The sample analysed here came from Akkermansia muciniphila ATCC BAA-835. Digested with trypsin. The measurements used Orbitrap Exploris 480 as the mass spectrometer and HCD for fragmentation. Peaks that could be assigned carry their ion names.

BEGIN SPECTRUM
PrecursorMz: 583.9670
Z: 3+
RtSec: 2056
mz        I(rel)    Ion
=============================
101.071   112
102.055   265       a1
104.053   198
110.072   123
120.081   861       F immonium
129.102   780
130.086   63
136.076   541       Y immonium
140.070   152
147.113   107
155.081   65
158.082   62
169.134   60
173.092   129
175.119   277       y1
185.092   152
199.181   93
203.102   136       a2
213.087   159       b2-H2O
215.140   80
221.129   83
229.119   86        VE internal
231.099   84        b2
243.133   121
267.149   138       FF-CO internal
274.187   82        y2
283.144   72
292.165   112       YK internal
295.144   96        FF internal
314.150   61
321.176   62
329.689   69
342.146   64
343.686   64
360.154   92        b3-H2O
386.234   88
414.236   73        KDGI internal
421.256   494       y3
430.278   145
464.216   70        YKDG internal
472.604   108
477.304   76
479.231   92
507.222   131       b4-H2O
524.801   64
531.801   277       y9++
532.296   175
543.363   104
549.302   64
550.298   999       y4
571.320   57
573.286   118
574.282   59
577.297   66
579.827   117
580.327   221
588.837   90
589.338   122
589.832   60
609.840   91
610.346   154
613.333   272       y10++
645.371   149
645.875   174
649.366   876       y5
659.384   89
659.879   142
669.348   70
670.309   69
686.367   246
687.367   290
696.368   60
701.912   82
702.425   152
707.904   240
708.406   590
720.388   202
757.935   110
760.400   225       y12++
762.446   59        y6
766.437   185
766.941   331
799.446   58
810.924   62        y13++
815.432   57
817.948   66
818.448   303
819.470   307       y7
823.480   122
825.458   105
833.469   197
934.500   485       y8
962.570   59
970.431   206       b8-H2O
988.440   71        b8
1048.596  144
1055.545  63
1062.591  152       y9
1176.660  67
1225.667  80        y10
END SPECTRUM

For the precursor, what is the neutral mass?
Result 1748.879 Da; calc: (m/z − 1.00728) × 3.

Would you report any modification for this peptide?
Modifications to report: none.

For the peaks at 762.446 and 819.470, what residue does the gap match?
Spacing 57.024 -> glycine (G), residue mass 57.021.

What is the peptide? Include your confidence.
ETFFYKDGIVEFVR (prob. 0.99)
Probable second peptide in the scan: MNKAQLIELIQSKLGADTTKK, charge 4, m/z 583.33; its peaks: y1 147.113, y4 477.304, b6 686.367, y7 720.388, b7 799.446, y8 833.469, y10 1048.596, y11 1176.660